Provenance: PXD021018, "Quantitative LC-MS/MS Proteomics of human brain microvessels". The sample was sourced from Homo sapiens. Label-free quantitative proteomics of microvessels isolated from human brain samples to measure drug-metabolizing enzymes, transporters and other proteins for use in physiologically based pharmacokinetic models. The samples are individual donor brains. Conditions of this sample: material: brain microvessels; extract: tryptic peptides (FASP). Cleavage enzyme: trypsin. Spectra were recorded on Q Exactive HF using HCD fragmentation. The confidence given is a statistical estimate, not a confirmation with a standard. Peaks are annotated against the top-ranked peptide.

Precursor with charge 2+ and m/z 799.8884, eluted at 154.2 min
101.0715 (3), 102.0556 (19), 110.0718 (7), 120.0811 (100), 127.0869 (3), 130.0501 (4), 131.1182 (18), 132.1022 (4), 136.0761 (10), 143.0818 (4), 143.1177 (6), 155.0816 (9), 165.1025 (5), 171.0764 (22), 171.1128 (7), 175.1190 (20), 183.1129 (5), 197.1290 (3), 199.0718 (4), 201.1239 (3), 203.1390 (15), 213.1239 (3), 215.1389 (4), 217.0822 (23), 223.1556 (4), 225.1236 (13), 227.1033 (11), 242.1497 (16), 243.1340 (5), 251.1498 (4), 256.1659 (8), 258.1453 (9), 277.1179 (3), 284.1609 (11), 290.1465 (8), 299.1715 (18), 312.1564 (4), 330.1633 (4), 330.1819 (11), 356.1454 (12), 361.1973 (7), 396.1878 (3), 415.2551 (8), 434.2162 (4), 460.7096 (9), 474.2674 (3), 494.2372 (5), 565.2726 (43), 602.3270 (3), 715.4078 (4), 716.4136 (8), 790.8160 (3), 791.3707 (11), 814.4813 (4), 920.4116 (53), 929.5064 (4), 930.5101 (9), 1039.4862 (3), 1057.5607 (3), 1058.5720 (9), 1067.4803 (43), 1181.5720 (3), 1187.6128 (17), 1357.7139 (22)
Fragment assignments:
- 203.1390: y2
- 251.1498: b2
- 494.2372: b4
- 565.2726: b5
- 791.3707: b7
- 396.1878: b7++
- 920.4116: b8
- 460.7096: b8++
- 1067.4803: b9
- 361.1973: b3-H2O
- 223.1556: a2
- 1039.4862: a9
- 183.1129: IS-H2O internal
- 199.0718: SE-H2O internal
- 201.1239: IS internal
- 215.1389: EL-CO internal
- 217.0822: SE internal
- 225.1236: EL-H2O internal
- 227.1033: PE internal
- 242.1497: IQ internal
- 243.1340: EL internal
- 277.1179: EF internal
- 312.1564: ISE-H2O internal
- 330.1633: ISE internal
- 356.1454: PEE internal
- 101.0715: imm(Q)
- 102.0556: imm(E)
- 110.0718: imm(H)
- 120.0811: imm(F)
Candidate sequences:
1) HIQDAPEEFISELA: 0.99
Precursor error: -0.1 ppm; Matched intensity: 60%; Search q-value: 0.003; Species: Homo sapiens; Measured neutral mass: 1597.762 Da; Peptide ends: one end was not made by the enzyme